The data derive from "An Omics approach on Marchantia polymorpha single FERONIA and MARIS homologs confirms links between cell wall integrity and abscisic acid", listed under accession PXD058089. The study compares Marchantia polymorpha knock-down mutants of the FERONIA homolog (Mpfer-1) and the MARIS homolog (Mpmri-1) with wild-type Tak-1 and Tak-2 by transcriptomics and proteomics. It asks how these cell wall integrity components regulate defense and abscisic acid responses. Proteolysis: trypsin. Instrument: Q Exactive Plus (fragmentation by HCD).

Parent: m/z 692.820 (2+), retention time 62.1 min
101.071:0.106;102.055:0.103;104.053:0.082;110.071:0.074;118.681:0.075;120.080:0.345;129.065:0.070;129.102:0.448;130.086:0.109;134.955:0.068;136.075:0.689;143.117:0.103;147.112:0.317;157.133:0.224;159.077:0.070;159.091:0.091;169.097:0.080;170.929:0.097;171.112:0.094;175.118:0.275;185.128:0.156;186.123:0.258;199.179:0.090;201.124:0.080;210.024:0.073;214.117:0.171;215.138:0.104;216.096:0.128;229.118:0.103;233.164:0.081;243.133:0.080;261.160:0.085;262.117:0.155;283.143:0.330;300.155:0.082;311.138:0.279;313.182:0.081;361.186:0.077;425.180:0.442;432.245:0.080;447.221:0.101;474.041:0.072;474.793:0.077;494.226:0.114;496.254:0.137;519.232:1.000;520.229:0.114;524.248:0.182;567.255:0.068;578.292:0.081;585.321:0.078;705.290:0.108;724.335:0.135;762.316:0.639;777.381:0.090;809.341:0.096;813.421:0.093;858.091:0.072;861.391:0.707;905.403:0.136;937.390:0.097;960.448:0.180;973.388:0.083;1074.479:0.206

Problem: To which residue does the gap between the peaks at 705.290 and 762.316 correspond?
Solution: The spacing comes out at 57.026. That corresponds to glycine (G), residue mass 57.021.

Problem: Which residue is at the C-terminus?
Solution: Arginine, symbol R.

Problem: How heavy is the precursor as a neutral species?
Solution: From (m/z − 1.00728) × 2 we get 1383.625 Da.

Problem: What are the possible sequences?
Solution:
* YFNVVGADPSC[Carbamidomethyl]R (confidence 99%)

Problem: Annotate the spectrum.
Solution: 175.12 -> y(1), 519.23 -> y(4), 705.29 -> y(6), 762.32 -> y(7), 861.39 -> y(8), 960.45 -> y(9), 311.14 -> b(2), 425.18 -> b(3), 524.25 -> b(4), 283.14 -> a(2), 496.25 -> a(4), 101.07 -> int. GA-CO, 129.07 -> int. GA, 186.12 -> int. NV-CO, 214.12 -> int. NV, 262.12 -> int. FN, 361.19 -> int. FNV, 120.08 -> imm(F), 136.08 -> imm(Y)